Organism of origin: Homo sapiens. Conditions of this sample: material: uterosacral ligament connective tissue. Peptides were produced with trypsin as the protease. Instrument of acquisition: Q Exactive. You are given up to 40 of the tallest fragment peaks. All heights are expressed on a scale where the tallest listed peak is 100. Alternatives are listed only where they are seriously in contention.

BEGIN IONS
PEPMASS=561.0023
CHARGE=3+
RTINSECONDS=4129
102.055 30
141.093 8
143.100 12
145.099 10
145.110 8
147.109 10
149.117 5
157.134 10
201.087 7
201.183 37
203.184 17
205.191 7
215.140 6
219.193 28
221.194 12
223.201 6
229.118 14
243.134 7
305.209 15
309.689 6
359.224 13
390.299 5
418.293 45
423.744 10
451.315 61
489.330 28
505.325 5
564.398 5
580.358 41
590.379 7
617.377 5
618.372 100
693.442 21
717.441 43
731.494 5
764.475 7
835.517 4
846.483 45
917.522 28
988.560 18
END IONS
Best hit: (+304.21)-LAEVEAALEK(+304.21)
ID confidence: 0.99
Mods: an iTRAQ 8-plex tag on the N-terminus and an iTRAQ 8-plex tag on K10
Chemical formula: C61[13C]14H129N17[15N]2O23
Precursor error: -4.1 ppm
Backbone bonds with an ion: 9 of 9
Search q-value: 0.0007
Protein: Plectin (PLEC, Q15149)
Position in protein: 1499-1508
Measured neutral mass: 1679.985 Da
Order taken from the database: none
Ions assigned:
618.372  b3
451.315  y1
846.483  b5
418.293  b1
717.441  b4
580.358  y2
102.055  imm E
917.522  b6
489.330  b2
693.442  y3
988.560  b7
305.209  whole tag
229.118  int(EV)
201.087  int(AE)
590.379  a3
243.134  int(LE)
764.475  y4
215.140  int(LE-28)
390.299  a1
835.517  y5